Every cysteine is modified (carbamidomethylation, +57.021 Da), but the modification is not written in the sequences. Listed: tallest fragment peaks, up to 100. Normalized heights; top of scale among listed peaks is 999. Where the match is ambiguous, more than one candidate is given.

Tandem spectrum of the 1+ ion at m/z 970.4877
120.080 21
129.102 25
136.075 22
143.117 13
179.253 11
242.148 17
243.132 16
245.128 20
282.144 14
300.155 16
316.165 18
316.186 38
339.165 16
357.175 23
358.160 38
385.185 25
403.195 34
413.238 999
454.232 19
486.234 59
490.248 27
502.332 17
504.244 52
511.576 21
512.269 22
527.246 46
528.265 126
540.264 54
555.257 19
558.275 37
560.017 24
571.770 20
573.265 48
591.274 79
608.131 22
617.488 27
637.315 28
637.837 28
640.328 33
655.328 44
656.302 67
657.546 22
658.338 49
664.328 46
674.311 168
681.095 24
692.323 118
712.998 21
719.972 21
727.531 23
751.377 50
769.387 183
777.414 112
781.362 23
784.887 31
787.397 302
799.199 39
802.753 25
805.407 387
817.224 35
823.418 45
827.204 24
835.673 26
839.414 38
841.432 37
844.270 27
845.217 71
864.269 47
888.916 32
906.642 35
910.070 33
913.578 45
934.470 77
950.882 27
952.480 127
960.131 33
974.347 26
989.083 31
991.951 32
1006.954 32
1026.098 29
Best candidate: FPASTSTIF
Match confidence: 99%
PTMs: none
Mass error: -0.3 ppm
Matched intensity: 36%
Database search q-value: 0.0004
Precursor neutral mass: 969.480 Da
Peak annotations:
imm F	120.080
b2	245.128
b3	316.165
internal PAST	357.175
b4-18	385.185
b4	403.195
b5-18	486.234
b5	504.244
b6-18	573.265
b6	591.274
y6-18	637.315
y6	655.328
a7	664.328
b7-18	674.311
b7	692.323
a8	777.414
b8-18	787.397
b8	805.407
y8	823.418
p-18	952.480

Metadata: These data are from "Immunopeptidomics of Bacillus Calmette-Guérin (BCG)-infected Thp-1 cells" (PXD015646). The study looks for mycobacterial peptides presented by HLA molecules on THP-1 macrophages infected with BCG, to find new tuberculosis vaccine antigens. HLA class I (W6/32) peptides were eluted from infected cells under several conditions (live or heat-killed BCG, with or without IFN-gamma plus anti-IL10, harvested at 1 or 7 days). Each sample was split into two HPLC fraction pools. Sample conditions: organism: Homo sapiens infected with Mycobacterium bovis BCG; strain: THP-1; material: macrophage-like cells (PMA-differentiated); treatment: infection with BCG-GFP; extract: HLA class I-bound peptides (W6/32 immunoprecipitation); fraction: pooled odd HPLC fractions. Undigested sample; no protease applied. Instrument | Orbitrap Fusion Lumos.